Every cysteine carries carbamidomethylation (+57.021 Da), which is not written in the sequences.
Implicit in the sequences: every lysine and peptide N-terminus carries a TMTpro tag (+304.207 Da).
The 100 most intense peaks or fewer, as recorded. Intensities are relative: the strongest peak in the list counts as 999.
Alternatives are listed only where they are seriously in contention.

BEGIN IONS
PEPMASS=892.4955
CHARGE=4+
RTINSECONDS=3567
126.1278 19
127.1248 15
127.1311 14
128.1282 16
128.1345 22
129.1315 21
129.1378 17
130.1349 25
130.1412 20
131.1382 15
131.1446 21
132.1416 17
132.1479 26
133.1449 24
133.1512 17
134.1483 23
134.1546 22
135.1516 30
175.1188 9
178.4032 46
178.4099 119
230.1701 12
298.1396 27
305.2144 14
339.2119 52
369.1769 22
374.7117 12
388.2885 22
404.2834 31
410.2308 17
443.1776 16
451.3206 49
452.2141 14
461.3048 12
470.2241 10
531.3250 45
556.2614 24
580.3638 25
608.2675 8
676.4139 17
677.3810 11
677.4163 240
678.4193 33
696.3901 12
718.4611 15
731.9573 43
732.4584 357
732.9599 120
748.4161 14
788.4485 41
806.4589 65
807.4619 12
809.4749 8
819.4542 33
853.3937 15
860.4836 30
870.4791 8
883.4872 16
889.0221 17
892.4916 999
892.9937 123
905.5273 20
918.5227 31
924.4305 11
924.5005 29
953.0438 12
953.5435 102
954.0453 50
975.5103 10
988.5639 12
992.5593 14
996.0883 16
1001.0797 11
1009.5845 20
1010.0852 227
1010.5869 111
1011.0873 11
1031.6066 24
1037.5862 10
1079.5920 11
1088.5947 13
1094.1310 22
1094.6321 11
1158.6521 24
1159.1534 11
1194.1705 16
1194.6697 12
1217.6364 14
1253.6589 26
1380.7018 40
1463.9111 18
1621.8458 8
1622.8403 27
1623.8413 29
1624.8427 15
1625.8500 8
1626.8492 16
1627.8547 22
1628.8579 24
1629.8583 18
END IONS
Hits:
1. GVSEAAVLKPSEELPAEATSSVEPEK 0.99
PTMs: only the fixed ones
Molecular formula: C138[13C]21H263N31[15N]6O53
Precursor mass error: -0.6 ppm
Intensity explained: 77%
Bonds covered: 20 of 25
Protein match: SR-related and CTD-associated factor 4 (SCAF4, O95104)
Protein positions: 1112-1137
Protein's organism: Homo sapiens
Measured neutral mass: 3565.953 Da
What each peak is:
mz,ion
451.3206,y1
580.3638,y2
677.4163,y3
339.2119,y3²⁺
806.4589,y4
905.5273,y5
992.5593,y6
1079.5920,y7
461.3048,b2
677.3810,b4
748.4161,b5
819.4542,b6
918.5227,b7
1031.6066,b8
1463.9111,b9
732.4584,b9²⁺
889.0221,b12²⁺
953.5435,b13²⁺
1010.0852,b14²⁺
1094.1310,b16²⁺
1158.6521,b17²⁺
1194.1705,b18²⁺
788.4485,y4-H2O
1001.0797,b14-H2O²⁺
892.4916,parent⁴⁺
298.1396,PAE internal
369.1769,PAEA internal
443.1776,PSEE internal
470.2241,PAEAT internal
556.2614,PSEEL internal
305.2144,intact tag
126.1278,reporter
127.1248,reporter
127.1311,reporter
128.1282,reporter
128.1345,reporter
129.1315,reporter
129.1378,reporter
130.1349,reporter
130.1412,reporter
131.1382,reporter
131.1446,reporter
132.1416,reporter
132.1479,reporter
133.1449,reporter
133.1512,reporter
134.1483,reporter
134.1546,reporter
135.1516,reporter
678.4193,y3+i
732.9599,b9²⁺+i
807.4619,y4+i
954.0453,b13²⁺+i
1010.5869,b14²⁺+i
1011.0873,b14²⁺+2i
1094.6321,b16²⁺+i
1159.1534,b17²⁺+i
1194.6697,b18²⁺+i
Probably co-isolated: VYEIDITDASVVR (2+, m/z 892.49): y1 175.1188, y5 531.3250, b3 696.3901, b4 809.4749, y8 860.4836, b5 924.5005, y9 975.5103, b6 1037.5862, y10 1088.5947, y11 1217.6364, b8 1253.6589, y12 1380.7018

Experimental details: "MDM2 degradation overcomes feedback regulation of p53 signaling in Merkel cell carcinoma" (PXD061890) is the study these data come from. The material is from Homo sapiens. Proteolysis: trypsin. Fragmentation: HCD; instrument: Orbitrap Fusion Lumos.